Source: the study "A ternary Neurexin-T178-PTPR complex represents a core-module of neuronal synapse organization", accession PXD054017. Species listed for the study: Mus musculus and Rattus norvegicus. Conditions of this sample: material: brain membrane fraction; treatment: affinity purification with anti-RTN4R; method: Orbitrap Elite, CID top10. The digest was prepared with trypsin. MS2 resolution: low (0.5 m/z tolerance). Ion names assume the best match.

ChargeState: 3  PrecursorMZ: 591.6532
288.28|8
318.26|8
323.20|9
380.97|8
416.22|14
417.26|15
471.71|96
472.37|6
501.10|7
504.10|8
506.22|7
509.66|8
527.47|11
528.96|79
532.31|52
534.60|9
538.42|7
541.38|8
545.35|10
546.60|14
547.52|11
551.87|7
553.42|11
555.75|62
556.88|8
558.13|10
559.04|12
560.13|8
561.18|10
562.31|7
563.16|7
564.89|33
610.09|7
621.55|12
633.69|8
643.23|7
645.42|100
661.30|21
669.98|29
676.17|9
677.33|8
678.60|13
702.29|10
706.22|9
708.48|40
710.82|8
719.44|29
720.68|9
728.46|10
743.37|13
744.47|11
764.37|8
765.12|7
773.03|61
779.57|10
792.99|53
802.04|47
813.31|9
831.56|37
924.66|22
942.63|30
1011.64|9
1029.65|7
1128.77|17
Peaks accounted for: 288.28 y2 | 532.31 y4 | 645.42 y5 | 323.20 y5²⁺ | 744.47 y6 | 942.63 y8 | 471.71 y8²⁺ | 728.46 y12²⁺ | 802.04 y13²⁺ | 318.26 b3 | 702.29 b6 | 831.56 b7 | 416.22 b7²⁺ | 1029.65 b9 | 1128.77 b10 | 564.89 b10²⁺ | 621.55 b11²⁺ | 743.37 b13²⁺ | 527.47 y9-H2O²⁺ | 719.44 y12-H2O²⁺ | 792.99 y13-H2O²⁺ | 506.22 b9-H2O²⁺ | 417.26 y3 or b4 | 669.98 b12-H2O²⁺ or y11-H2O²⁺
Matches:
* AVFVD[Carbamidomethyl]LEPTVIDEIR (0.60)
* AVFVDLE[Carbamidomethyl]PTVIDEIR (0.05)
* [Carbamidomethyl]-AVFVDLEPTVIDEIR (0.05)
Localization is not certain.